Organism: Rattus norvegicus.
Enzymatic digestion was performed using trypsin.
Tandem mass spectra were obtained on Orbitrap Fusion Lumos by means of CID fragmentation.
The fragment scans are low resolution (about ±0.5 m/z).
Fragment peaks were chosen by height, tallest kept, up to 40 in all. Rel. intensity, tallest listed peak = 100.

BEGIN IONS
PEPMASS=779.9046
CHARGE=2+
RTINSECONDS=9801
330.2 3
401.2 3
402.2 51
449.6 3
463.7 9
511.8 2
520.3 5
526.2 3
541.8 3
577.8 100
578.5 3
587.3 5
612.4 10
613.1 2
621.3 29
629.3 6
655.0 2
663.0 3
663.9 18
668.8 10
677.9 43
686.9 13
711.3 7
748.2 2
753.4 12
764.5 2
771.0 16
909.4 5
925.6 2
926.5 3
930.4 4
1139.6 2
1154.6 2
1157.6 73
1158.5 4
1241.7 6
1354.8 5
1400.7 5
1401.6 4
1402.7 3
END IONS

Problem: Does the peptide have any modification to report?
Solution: Yes, list a TMT 6/10/11-plex tag on the N-terminus.

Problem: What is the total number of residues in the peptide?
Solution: A total of 12 residues.

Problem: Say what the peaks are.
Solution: 520.3 (y4+), 930.4 (y8+), 1157.6 (y10+), 402.2 (b2+), 629.3 (b4+), 926.5 (b7+), 463.7 (b7++), 1154.6 (b9+), 577.8 (b9++), 1241.7 (b10+), 621.3 (b10++), 1354.8 (b11+), 677.9 (b11++), 1139.6 (y10-H2O+), 612.4 (b4-NH3+), 909.4 (b7-NH3+), 668.8 (b11-H2O++), 771.0 (p-H2O++), 1158.5 (y10+ 13C)

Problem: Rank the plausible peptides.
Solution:
* [+229.1629]-GDARPAEIDSLW (firm)

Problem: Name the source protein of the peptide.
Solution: NADH dehydrogenase [ubiquinone] flavoprotein 1, mitochondrial (Ndufv1, A0A8I6ALF5), residues 402 to 413.

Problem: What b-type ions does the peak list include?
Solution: b2, b4, b7, b9, b10 and b11.